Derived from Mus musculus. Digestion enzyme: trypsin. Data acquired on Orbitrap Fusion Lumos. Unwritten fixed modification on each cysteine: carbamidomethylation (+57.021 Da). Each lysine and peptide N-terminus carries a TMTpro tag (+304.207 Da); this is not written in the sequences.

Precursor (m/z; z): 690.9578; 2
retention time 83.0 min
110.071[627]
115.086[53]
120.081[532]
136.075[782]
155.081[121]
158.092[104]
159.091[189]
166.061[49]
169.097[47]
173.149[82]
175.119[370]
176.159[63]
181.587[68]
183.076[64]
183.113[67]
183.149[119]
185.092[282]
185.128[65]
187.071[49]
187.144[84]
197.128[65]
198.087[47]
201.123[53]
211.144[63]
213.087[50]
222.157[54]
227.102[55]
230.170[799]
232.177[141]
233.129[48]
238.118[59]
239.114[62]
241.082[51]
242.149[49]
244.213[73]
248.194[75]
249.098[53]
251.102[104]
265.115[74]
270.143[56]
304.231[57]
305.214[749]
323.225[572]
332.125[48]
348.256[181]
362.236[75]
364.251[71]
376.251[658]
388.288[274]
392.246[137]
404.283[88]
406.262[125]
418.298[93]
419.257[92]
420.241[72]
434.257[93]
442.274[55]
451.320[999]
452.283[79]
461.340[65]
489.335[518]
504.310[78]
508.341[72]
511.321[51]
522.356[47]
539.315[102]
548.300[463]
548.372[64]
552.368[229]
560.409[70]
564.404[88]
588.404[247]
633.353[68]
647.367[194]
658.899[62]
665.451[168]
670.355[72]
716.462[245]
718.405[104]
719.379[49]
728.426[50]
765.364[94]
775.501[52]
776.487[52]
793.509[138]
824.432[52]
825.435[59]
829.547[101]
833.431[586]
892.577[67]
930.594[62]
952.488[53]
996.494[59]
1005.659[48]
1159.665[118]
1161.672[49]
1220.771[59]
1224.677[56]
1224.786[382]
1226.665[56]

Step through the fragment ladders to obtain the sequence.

The precursor is at m/z 690.9578, its charge is 2+, and its neutral mass is 1379.901 Da.

With water plus a proton (19.018) as the starting point, the y ladder from the C-terminus reads:
y1 451.320: +432.302 = K(+304.21)
y2 552.368: +101.048 = T
y3 665.451: +113.083 = L/I
y4 793.509: +128.058 = Q
y5 892.577: +99.068 = V
y6 1005.659: +113.082 = L/I
Difference between MH+ and the last y ion: 375.25 = A with the terminal +304.21

b ions in order from the N-terminus, measured from a proton (1.007):
b1 376.251: +375.244 = A with the terminal +304.21
b2 489.335: +113.084 = L/I
b3 588.404: +99.069 = V
b4 716.462: +128.058 = Q
b5 829.547: +113.085 = L/I
b6 930.594: +101.047 = T
From the last b ion up to MH+ less water: 432.30 = K(+304.21)

The assignment is ALVQLTK, and calculation gives its mass as 1379.900 Da. The ladders do not distinguish L from I.

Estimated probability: 99%
Interpreted peaks: 305.214 (tag ion), 348.256 (a_1), 376.251 (b_1), 451.320 (y_1), 461.340 (a_2), 489.335 (b_2), 552.368 (y_2), 560.409 (a_3), 588.404 (b_3), 665.451 (y_3), 716.462 (b_4), 775.501 (y_4-H2O), 776.487 (y_4-NH3), 793.509 (y_4), 829.547 (b_5), 892.577 (y_5), 930.594 (b_6), 1005.659 (y_6)